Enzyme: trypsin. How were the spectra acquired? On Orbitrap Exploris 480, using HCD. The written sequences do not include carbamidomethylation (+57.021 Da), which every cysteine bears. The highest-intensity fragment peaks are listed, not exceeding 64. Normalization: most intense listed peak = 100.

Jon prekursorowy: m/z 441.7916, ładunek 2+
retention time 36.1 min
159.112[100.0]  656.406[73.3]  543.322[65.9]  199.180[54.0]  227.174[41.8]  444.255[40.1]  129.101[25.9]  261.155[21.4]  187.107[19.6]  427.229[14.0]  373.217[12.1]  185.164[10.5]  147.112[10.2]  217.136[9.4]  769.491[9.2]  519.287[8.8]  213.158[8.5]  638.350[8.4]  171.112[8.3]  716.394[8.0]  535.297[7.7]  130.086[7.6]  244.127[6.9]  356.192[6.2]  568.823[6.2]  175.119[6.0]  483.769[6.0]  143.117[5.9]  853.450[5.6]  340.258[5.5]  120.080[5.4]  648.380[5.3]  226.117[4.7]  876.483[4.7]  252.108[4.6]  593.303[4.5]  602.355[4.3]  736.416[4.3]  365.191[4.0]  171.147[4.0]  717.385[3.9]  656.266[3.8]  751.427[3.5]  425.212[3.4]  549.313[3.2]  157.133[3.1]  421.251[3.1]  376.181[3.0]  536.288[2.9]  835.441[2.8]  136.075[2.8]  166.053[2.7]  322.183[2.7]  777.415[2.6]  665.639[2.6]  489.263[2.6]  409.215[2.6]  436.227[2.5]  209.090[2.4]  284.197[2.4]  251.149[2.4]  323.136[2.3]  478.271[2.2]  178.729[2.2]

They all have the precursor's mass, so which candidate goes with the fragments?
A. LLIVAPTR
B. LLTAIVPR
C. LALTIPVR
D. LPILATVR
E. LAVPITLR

A, that is, LLIVAPTR. Matched ions (b and y): 8 for A, 4 for B, 2 for C, 2 for D and 3 for E.

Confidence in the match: very strong, 99%
Ions assigned: {"int(VA-CO)": 143.117, "int(VA)": 171.112, "y1": 175.119, "int(IV-CO)": 185.164, "a2": 199.180, "int(IV)": 213.158, "b2": 227.174, "int(IVA)": 284.197, "b3": 340.258, "y3-NH3": 356.192, "y3": 373.217, "y4-NH3": 427.229, "y4": 444.255, "y5": 543.322, "y6": 656.406, "y7": 769.491}